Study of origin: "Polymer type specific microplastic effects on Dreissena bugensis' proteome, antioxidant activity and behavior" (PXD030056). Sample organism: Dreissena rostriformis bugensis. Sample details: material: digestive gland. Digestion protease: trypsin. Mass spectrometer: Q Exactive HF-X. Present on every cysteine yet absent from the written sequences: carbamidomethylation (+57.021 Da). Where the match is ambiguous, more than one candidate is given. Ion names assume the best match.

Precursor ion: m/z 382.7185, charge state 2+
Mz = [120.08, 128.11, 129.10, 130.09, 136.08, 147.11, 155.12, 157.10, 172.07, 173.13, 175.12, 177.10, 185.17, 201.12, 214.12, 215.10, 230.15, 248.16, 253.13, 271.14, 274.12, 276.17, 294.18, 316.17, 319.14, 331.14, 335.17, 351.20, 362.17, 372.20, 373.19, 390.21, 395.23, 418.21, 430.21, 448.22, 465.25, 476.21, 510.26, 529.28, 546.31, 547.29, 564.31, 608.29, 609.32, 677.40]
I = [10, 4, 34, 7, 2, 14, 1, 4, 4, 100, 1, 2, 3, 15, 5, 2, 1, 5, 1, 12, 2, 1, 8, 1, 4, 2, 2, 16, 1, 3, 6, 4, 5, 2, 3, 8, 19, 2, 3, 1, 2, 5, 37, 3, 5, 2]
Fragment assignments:
mz,ion
147.11,y1 +K
294.18,y2 +F
351.20,y3 +G
465.25,y4 +N
564.31,y5 +V
677.40,y6 +I
201.12,b2 +SI
129.10,y1-H2O
130.09,y1-NH3
276.17,y2-H2O
448.22,y4-NH3
547.29,y5-NH3
173.13,a2
172.07,int. NG
214.12,int. VN
271.14,int. VNG
319.14,int. NGF
418.21,int. VNGF
120.08,imm F
Hits: {"SIVNGFK": "near certain"}
Calculated mass: 763.4228 Da
Mass error: -0.5 ppm
Matched intensity: 81%
Backbone bonds with an ion: 6 of 6
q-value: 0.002
Precursor neutral mass: 763.422 Da